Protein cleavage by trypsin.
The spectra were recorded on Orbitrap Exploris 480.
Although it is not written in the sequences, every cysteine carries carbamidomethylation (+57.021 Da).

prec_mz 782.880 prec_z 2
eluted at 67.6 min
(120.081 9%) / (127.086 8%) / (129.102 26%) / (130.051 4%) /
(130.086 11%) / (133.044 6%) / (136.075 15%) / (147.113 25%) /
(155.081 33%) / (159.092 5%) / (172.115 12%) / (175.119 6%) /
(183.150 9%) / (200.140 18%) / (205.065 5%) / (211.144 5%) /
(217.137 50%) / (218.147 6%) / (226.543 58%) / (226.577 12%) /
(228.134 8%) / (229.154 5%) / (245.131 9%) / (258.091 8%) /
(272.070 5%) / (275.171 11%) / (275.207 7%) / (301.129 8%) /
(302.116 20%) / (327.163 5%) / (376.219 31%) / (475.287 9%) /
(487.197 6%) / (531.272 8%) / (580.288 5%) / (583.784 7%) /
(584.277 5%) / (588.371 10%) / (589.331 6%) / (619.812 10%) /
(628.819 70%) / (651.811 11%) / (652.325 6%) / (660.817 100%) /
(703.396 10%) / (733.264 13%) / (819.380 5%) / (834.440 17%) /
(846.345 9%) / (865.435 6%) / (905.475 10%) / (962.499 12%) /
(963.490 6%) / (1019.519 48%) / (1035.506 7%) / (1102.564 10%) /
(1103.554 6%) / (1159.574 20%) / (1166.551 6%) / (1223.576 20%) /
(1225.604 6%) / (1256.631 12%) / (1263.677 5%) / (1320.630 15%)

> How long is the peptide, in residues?
Peptide length = 16 residues.

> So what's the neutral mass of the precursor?
A neutral mass of 1563.745 Da follows from (m/z − 1.00728) × 2.

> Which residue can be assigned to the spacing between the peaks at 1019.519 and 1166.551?
Gap 147.032: methionine (M) with oxidation, residue mass 147.035.

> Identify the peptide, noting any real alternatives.
MIPGM(+15.99)GGAMDLVTGAK [confident, 99%]

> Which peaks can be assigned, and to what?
{"y14 2+": 660.817, "y14-CH4SO 2+": 628.819, "a2": 217.137, "y11": 1019.519, "PG internal": 155.081, "y4": 376.219, "y1-H2O": 129.102, "y1": 147.113, "y13-CH4SO": 1159.574, "y13": 1223.576, "PGM(+15.99) internal": 302.116, "y2-H2O": 200.140, "y8": 834.440, "y14": 1320.630, "y14-CH4SO": 1256.631, "y10": 962.499, "y1-NH3": 130.086, "y14-H2O 2+": 651.811, "y3": 275.171, "y6": 588.371, "y7": 703.396, "y9": 905.475, "b2": 245.131, "y5": 475.287, "IP-CO internal": 183.150, "PG-CO internal": 127.086, "y12 2+": 583.784, "PGM(+15.99)GGA internal": 487.197, "y2": 218.147, "y12": 1166.551, "GM(+15.99) internal": 205.065, "IP internal": 211.144}